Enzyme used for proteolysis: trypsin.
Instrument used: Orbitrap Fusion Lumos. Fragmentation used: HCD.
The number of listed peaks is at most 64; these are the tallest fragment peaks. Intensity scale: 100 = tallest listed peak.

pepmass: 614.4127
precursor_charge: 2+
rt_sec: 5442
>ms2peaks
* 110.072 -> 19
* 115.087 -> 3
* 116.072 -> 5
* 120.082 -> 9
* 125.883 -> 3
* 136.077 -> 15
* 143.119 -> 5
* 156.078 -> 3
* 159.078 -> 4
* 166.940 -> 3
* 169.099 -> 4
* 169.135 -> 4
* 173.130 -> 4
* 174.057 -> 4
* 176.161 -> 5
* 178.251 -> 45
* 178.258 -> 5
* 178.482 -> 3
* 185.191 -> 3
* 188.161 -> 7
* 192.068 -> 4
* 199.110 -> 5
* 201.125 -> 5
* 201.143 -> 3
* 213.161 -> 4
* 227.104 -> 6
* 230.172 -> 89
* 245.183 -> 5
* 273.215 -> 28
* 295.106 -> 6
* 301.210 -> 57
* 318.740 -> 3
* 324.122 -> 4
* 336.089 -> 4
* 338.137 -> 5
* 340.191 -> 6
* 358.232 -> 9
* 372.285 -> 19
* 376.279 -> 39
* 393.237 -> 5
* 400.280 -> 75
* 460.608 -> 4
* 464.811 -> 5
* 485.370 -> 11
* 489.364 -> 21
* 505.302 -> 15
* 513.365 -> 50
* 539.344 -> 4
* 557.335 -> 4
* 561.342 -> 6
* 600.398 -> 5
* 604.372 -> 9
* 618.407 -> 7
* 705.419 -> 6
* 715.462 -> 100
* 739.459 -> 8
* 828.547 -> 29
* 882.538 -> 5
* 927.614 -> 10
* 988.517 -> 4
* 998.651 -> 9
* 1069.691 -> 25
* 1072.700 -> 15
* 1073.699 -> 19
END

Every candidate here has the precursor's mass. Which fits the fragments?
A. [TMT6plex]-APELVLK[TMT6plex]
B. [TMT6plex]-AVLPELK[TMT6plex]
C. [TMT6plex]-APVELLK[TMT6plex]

Answer: B
Series b and y, matched ions: 5 for A, 11 for B and 5 for C.

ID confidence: 0.99
Peak annotations:
376.279  y1
489.364  y2
618.407  y3
715.462  y4
358.232  y4++
828.547  y5
927.614  y6
301.210  b1
400.280  b2
513.365  b3
739.459  b5
600.398  y3-H2O
273.215  a1
372.285  a2
485.370  a3
199.110  PE-CO internal
213.161  VL internal
227.104  PE internal
340.191  LPE internal
230.172  cleaved tag